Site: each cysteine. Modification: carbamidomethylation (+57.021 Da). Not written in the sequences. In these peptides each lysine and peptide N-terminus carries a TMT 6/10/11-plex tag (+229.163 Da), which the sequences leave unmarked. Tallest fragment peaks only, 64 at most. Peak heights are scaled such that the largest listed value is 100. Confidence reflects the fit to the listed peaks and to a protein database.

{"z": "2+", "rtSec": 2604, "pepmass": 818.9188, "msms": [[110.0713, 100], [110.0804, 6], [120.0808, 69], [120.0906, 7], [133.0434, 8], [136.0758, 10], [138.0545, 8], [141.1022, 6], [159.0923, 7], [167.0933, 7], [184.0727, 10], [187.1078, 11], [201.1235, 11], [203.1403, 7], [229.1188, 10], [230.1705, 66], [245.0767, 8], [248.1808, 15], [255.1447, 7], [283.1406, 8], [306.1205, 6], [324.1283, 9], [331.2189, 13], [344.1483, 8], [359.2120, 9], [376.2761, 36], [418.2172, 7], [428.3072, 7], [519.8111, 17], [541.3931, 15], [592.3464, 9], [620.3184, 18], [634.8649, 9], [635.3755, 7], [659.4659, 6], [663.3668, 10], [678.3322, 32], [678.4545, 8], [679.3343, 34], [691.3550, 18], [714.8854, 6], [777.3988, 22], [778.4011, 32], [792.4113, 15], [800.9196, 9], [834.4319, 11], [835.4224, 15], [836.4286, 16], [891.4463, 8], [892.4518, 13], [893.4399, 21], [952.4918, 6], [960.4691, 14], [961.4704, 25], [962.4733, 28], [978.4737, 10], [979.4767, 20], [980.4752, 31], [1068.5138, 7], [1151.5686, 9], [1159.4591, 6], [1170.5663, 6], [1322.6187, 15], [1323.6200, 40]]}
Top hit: TMSEVGGSVEDLIA
How sure: high
Lower-ranked matches: none in contention
Modifications: only the fixed ones; Chemical formula: C66[13C]4H118N15[15N]O26S; Precursor error: +0.1 ppm; Backbone bonds with an ion: 7 of 13; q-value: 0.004; Source protein: Cathepsin D (CTSD, P07339); Cleavage: one end was not made by the enzyme; Residues the ladder does not order: M2-E4, V9-L12, I13-A14
Identified fragments: y2 203.1403 | tag ion 230.1705 | b1 331.2189 | b4 678.3322 | b5 777.3988 | b6 834.4319 | b7 891.4463 | b8-H2O 960.4691 | b8 978.4737

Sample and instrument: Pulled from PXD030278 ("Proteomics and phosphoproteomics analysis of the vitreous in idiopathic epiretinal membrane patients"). Species: Homo sapiens. Sample details: material: vitreous humor. Proteins were subjected to digestion with trypsin. Data were collected with HCD fragmentation on Orbitrap Exploris 480.